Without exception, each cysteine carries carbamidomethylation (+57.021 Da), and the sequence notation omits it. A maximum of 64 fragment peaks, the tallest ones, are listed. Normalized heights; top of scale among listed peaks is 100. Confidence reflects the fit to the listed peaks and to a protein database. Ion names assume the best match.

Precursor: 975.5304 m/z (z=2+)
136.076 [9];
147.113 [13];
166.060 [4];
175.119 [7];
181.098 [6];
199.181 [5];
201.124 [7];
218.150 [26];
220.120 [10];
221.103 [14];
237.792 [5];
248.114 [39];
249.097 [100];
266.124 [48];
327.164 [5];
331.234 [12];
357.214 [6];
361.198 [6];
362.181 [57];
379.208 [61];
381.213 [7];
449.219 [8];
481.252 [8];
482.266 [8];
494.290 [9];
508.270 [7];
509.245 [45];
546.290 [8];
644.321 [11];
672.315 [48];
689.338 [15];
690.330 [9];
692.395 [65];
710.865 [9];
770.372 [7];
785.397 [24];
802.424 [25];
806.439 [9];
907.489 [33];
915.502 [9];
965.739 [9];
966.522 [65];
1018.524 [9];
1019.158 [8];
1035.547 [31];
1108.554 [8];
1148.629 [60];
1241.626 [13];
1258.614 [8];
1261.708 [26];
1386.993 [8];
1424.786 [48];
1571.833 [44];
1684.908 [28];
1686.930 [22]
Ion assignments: 147.113 [y1+]; 218.150 [y2+]; 331.234 [y3+]; 494.290 [y4+]; 692.395 [y6+]; 806.439 [y7+]; 907.489 [y8+]; 1035.547 [y9+]; 1148.629 [y10+]; 1261.708 [y11+]; 1424.786 [y12+]; 1571.833 [y13+]; 1684.908 [y14+]; 266.124 [b2+]; 379.208 [b3+]; 689.338 [b5+]; 802.424 [b6+]; 915.502 [b7+]; 201.124 [y2-NH3+]; 1018.524 [y9-NH3+]; 248.114 [b2-H2O+]; 249.097 [b2-NH3+]; 361.198 [b3-H2O+]; 362.181 [b3-NH3+]; 508.270 [b4-H2O+]; 509.245 [b4-NH3+]; 672.315 [b5-NH3+]; 785.397 [b6-NH3+]; 1241.626 [b10-NH3+]; 966.522 [p-H2O++]; 546.290 [int PTYLA]; 136.076 [immonium Y]
Peptide: QHLFYLLQTNPTYLAK (0.99)
Modifications: none
Chemical formula: C93H140N22O24
Calculated monoisotopic mass: 1949.0411 Da
Precursor error: +2.6 ppm
Source protein: Ras GTPase-activating-like protein IQGAP1 (IQGAP1, P46940)
Protein's organism: Homo sapiens

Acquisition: Source organism: Homo sapiens. Fragment ions were generated by HCD.